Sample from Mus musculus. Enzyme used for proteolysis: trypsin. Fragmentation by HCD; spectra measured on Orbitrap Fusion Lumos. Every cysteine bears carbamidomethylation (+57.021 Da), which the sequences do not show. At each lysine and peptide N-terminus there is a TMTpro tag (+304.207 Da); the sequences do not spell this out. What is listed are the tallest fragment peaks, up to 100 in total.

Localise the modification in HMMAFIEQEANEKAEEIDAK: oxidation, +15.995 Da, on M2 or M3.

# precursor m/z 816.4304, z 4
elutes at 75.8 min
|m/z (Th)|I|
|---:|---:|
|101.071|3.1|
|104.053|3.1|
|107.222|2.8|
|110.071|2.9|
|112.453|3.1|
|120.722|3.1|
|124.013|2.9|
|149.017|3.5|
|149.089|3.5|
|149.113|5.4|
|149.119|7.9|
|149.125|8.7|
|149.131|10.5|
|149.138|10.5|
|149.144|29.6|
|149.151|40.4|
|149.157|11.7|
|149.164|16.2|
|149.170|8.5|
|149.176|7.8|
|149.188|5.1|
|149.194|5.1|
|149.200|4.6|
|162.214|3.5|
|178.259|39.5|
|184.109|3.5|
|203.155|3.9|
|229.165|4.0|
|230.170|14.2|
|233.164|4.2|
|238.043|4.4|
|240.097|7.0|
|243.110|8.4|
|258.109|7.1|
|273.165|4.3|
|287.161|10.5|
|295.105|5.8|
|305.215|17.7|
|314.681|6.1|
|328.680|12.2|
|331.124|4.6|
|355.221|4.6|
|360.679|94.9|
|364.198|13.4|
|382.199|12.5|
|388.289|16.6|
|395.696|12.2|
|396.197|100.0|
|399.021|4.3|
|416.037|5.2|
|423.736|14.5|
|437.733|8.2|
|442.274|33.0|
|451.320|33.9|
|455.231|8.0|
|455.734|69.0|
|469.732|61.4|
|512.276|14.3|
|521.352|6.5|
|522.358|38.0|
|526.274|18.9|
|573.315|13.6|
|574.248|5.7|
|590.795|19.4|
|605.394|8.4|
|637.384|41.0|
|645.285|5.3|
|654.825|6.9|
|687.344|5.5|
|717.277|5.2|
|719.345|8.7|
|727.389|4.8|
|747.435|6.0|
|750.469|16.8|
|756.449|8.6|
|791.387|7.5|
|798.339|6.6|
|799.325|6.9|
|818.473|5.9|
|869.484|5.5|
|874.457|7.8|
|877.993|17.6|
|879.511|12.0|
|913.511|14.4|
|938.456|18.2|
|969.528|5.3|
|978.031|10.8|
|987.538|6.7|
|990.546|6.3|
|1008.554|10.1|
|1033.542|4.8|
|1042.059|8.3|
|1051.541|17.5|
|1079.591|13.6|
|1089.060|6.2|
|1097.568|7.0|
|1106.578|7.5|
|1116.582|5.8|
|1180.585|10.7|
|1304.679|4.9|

Ion evidence (b2 2+ at 287.161 and b2 at 573.315) fits M3, not M2. The site turns out to be M3: HMM[Oxidation]AFIEQEANEKAEEIDAK.

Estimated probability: 0.98
Fragment ions:
451.320,y1
522.358,y2
637.384,y3
750.469,y4
879.511,y5
1008.554,y6
1079.591,y7
756.449,y8 2+
877.993,y10 2+
913.511,y11 2+
978.031,y12 2+
1042.059,y13 2+
1106.578,y14 2+
442.274,b1
573.315,b2
287.161,b2 2+
360.679,b3 2+
791.387,b4
396.197,b4 2+
938.456,b5
469.732,b5 2+
1051.541,b6
526.274,b6 2+
1180.585,b7
590.795,b7 2+
654.825,b8 2+
719.345,b9 2+
990.546,y6-H2O
869.484,y10-NH3 2+
969.528,y12-NH3 2+
727.389,b4-CH4SO
874.457,b5-CH4SO
987.538,b6-CH4SO
1116.582,b7-CH4SO
240.097,internal EQ-H2O
258.109,internal EQ
747.435,internal ANEK
101.071,imm(Q)
104.053,imm(M)
110.071,imm(H)
305.215,tag ion